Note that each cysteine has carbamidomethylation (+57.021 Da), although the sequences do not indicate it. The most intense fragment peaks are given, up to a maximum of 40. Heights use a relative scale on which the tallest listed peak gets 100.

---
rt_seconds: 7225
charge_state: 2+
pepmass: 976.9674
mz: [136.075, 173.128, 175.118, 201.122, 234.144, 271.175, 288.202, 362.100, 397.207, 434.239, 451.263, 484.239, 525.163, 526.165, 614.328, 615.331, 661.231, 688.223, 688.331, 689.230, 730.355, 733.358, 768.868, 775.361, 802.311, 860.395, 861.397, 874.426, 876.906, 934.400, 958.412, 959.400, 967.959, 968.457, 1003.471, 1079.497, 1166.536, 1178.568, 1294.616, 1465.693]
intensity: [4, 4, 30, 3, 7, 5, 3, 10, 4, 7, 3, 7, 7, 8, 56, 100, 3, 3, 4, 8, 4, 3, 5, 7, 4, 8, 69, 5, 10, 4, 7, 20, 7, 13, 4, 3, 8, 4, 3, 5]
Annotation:
- 136.075: imm. Y
- 173.128: a2
- 201.122: b2
- 234.144: y2
- 397.207: y3
- 484.239: y4
- 688.331: y6
- 768.868: y14^2
- 775.361: y7
- 860.395: b16^2
- 874.426: y8
- 876.906: y16^2
- 967.959: parent-18^2
- 968.457: parent-17^2
- 1003.471: y9
- 1079.497: b10
- 1166.536: y10
- 1178.568: b11
- 1465.693: y13
Call: SLSEAGNKYEVSGFSYSK
Match confidence: 99%
Runners-up: none
Modifications: none
Calculated mass: 1951.9163 Da
Mass error: +2.0 ppm
Bond coverage: 11 of 17
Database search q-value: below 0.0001
Residues the ladder does not order: S1-L2, S3-E4, G6-K8, G13-F14, S17-K18

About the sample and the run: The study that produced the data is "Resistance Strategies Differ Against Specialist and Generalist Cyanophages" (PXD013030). Conditions of this sample: organism: Synechococcus; treatment: uninfected. Proteins were subjected to digestion with trypsin. MS/MS on Q Exactive, fragmentation by HCD.